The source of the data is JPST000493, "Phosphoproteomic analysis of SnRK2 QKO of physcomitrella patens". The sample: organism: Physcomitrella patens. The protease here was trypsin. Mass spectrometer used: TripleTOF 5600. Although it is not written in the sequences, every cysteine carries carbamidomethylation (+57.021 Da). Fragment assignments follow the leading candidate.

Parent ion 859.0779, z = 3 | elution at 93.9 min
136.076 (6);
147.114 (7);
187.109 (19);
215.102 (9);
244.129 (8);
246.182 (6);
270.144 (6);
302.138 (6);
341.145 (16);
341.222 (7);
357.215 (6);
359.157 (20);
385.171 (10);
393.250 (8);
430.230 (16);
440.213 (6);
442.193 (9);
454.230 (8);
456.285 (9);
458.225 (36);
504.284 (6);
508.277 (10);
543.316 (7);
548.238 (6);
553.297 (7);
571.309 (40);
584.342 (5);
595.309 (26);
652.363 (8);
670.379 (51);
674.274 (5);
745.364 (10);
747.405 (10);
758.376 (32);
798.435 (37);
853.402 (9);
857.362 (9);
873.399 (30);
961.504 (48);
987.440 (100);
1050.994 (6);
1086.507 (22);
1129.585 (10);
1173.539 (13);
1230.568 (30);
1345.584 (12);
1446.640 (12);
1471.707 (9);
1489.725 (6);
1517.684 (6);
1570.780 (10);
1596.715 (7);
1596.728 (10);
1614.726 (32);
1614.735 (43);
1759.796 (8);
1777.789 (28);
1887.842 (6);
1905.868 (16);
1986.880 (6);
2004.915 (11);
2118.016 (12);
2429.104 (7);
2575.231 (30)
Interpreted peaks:
- 147.114: y1
- 246.182: y2
- 393.250: y3
- 508.277: y4
- 595.309: y5
- 758.376: y6
- 873.399: y7
- 987.440: y8
- 1086.507: y9
- 1173.539: y10
- 1230.568: y11
- 1345.584: y12
- 1446.640: y13
- 1517.684: y14
- 1614.726: y15
- 1777.789: y16
- 1905.868: y17
- 2004.915: y18
- 2118.016: y19
- 215.102: b2
- 302.138: b3
- 359.157: b4
- 458.225: b5
- 571.309: b6
- 670.379: b7
- 798.435: b8
- 961.504: b9
- 1129.585: b11
- 1489.725: b15
- 2429.104: b23
- 1596.715: y15-H2O
- 1759.796: y16-H2O
- 1887.842: y17-H2O
- 1986.880: y18-H2O
- 1050.994: y19-NH3(2+)
- 341.145: b4-H2O
- 440.213: b5-H2O
- 553.297: b6-H2O
- 652.363: b7-H2O
- 1471.707: b15-H2O
- 1570.780: b16-H2O
- 187.109: a2
- 430.230: a5
- 543.316: a6
- 853.402: precursor-NH3(3+)
- 2575.231: precursor
- 244.129: internal VSG
- 270.144: internal PAT
- 341.222: internal LVQ
- 357.215: internal SGVL
- 385.171: internal PATD
- 442.193: internal PATDG
- 504.284: internal LVQY
- 136.076: Y immonium
Ranked matches:
  DVSGVLVQYPATDGSVNDYSDFVK	99%
Modified residues: none | Elemental formula: C114H171N27O41 | Calculated mass: 2574.2126 Da | Precursor mass error: -0.3 ppm | Intensity explained: 89% | Bond coverage: 22 of 23 | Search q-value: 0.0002 | Precursor neutral mass: 2574.212 Da